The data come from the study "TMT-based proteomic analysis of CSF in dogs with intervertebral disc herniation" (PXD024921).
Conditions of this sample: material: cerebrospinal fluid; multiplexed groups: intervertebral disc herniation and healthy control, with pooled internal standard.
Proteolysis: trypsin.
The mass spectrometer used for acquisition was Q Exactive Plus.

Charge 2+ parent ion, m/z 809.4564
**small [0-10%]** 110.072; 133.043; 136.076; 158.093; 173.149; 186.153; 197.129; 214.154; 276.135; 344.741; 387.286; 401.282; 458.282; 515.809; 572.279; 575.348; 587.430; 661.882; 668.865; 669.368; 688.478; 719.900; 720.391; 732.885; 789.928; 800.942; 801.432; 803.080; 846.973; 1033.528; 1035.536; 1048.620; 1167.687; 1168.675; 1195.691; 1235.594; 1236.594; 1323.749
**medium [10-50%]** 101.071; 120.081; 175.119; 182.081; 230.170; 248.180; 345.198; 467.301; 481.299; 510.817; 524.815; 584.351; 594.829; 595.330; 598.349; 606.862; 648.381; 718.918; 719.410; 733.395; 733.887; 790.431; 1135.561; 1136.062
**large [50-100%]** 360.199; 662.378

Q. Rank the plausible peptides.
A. (tmt)-K(tmt)TLC(cam)SFQIY, 0.99

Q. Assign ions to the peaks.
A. 101.071 (immonium Q), 120.081 (immonium F), 133.043 (immonium C(cam)), 136.076 (immonium Y), 182.081 (y1), 230.170 (intact tag), 481.299 (b4++), 515.809 (b5-H2O++), 524.815 (b5++), 587.430 (b1), 598.349 (b6++), 662.378 (b7++), 688.478 (b2), 718.918 (b8++), 800.942 (prec-NH3++), 1048.620 (b5), 1195.691 (b6), 1323.749 (b7)

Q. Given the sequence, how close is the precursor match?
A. theoretical_mz=809.4574; error=-1.2 ppm.

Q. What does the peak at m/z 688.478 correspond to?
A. m/z 688.478 corresponds to b2, i.e. the first 2 residues (KT), charge 1+.